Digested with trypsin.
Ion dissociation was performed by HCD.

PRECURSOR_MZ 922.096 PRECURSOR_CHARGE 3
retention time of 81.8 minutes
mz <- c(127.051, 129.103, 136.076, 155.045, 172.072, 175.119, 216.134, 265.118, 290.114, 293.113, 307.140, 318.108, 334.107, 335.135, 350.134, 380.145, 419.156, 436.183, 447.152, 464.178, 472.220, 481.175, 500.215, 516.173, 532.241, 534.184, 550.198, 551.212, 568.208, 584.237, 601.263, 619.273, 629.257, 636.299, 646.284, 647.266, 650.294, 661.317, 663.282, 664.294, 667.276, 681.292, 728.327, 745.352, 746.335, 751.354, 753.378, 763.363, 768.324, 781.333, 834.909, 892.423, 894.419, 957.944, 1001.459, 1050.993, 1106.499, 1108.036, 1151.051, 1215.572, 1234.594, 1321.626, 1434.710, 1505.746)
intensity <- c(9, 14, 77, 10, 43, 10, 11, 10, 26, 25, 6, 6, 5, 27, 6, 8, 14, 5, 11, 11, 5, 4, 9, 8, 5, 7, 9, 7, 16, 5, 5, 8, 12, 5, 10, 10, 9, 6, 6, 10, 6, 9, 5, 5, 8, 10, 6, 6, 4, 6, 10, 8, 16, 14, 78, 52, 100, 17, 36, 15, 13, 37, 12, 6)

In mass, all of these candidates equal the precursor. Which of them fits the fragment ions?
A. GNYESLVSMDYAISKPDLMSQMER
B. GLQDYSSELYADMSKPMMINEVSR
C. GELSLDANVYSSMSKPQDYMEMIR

The answer is GNYESLVSMDYAISKPDLMSQMER, option A.

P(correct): 0.99
Peak assignments: 175.119 (y1) | 650.294 (y5) | 781.333 (y6) | 894.419 (y7) | 1106.499 (y9) | 1234.594 (y10) | 1321.626 (y11) | 661.317 (y11 2+) | 1434.710 (y12) | 1505.746 (y13) | 753.378 (y13 2+) | 834.909 (y14 2+) | 892.423 (y15 2+) | 957.944 (y16 2+) | 1001.459 (y17 2+) | 1050.993 (y18 2+) | 1151.051 (y20 2+) | 1215.572 (y21 2+) | 172.072 (b2) | 335.135 (b3) | 464.178 (b4) | 551.212 (b5) | 664.294 (b6) | 763.363 (b7) | 155.045 (b2-NH3) | 318.108 (b3-NH3) | 447.152 (b4-NH3) | 534.184 (b5-NH3) | 646.284 (b6-H2O) | 647.266 (b6-NH3) | 745.352 (b7-H2O) | 746.335 (b7-NH3) | 307.140 (a3) | 436.183 (a4) | 636.299 (a6) | 216.134 (int(SK)) | 265.118 (int(YE-CO)) | 293.113 (int(YE)) | 334.107 (int(SMD)) | 350.134 (int(DYA)) | 380.145 (int(YES)) | 481.175 (int(MDYA)) | 136.076 (Imm-Y)